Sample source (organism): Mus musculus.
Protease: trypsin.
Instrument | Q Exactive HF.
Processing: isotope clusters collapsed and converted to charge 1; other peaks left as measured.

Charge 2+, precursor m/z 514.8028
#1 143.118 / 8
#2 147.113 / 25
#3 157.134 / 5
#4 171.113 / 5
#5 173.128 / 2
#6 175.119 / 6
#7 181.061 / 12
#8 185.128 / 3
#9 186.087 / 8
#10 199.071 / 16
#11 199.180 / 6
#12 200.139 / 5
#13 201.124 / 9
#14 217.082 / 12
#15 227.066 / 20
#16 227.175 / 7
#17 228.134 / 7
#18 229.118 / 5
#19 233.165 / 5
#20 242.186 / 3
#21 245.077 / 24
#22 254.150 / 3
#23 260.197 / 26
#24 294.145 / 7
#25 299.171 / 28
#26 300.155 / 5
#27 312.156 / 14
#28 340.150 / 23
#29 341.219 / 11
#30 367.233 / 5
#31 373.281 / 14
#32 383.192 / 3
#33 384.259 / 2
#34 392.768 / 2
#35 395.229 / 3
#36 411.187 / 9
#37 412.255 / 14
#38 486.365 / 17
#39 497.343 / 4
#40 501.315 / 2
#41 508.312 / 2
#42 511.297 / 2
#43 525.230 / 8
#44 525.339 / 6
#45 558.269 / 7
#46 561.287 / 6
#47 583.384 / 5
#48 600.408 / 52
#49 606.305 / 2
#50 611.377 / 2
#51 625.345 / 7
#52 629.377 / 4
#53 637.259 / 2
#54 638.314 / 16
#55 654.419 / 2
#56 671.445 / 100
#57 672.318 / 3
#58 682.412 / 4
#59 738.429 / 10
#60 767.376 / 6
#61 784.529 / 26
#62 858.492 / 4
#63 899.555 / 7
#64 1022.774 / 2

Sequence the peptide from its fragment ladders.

With a charge of 2+, the precursor at m/z 514.8028 amounts to 1027.591 Da as a neutral molecule.

y series read C-terminus first; origin at water plus a proton (19.018):
y1 147.113: +128.095 = K
y2 260.197: +113.084 = L/I
y3 373.281: +113.084 = L/I
y4 486.365: +113.084 = L/I
y5 600.408: +114.043 = N
y6 671.445: +71.037 = A
y7 784.529: +113.084 = L/I
y8 899.555: +115.026 = D
Intact peptide (MH+) less the final y ion: 129.04 = E

EDLANLLLK is the matched peptide, and its calculated mass is 1027.591 Da. The masses do not tell L from I, so that choice is not read from the ladders.

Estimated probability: 99%
Matched peaks:
mz,ion
147.113,y1
260.197,y2
373.281,y3
486.365,y4
600.408,y5
671.445,y6
784.529,y7
392.768,y7^2
899.555,y8
245.077,b2
242.186,y2-H2O
583.384,y5-NH3
654.419,y6-NH3
384.259,y7-NH3^2
227.066,b2-H2O
340.150,b3-H2O
411.187,b4-H2O
525.230,b5-H2O
638.314,b6-H2O
217.082,a2
157.134,int LA-CO
185.128,int LA
186.087,int AN
199.180,int LL-CO
200.139,int NL-CO
201.124,int DL-CO
227.175,int LL
228.134,int NL
229.118,int DL
299.171,int LAN
300.155,int DLA
341.219,int NLL
412.255,int LANL